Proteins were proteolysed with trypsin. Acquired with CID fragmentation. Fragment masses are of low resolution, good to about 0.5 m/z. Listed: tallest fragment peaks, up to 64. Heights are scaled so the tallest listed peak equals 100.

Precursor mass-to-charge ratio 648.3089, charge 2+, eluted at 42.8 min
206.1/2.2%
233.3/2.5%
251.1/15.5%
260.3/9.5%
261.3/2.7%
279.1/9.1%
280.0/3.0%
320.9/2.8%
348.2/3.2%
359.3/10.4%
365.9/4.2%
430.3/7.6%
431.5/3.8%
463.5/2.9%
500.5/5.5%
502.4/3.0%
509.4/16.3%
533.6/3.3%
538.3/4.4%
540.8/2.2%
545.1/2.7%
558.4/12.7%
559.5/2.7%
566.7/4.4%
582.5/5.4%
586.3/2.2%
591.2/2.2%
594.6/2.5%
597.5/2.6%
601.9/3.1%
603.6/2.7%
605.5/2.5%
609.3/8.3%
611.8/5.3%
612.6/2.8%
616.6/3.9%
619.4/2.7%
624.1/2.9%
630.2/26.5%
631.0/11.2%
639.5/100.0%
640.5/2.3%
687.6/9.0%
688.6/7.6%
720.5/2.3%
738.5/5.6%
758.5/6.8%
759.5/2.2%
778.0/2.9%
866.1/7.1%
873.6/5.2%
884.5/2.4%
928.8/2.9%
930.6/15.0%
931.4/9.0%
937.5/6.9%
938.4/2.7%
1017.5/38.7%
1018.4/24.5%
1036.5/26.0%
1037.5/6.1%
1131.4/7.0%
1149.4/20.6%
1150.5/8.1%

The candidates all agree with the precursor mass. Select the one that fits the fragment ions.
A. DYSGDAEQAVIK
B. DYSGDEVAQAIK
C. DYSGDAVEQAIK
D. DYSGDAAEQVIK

A, i.e. DYSGDAEQAVIK. The b and y ions that match come to 20 for A, 12 for B, 14 for C and 17 for D.

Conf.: very strong
What each peak is: 251.1 [a2]; 260.3 [y2]; 279.1 [b2]; 348.2 [b3-18]; 359.3 [y3]; 430.3 [y4]; 509.4 [y10^2]; 538.3 [b5]; 558.4 [y5]; 559.5 [y5 isotope]; 609.3 [b6]; 639.5 [p-18^2]; 687.6 [y6]; 758.5 [y7]; 759.5 [y7 isotope]; 873.6 [y8]; 930.6 [y9]; 931.4 [y9 isotope]; 937.5 [b9]; 938.4 [b9 isotope]; 1017.5 [y10]; 1036.5 [b10]; 1037.5 [b10 isotope]; 1149.4 [b11]; 1150.5 [b11 isotope]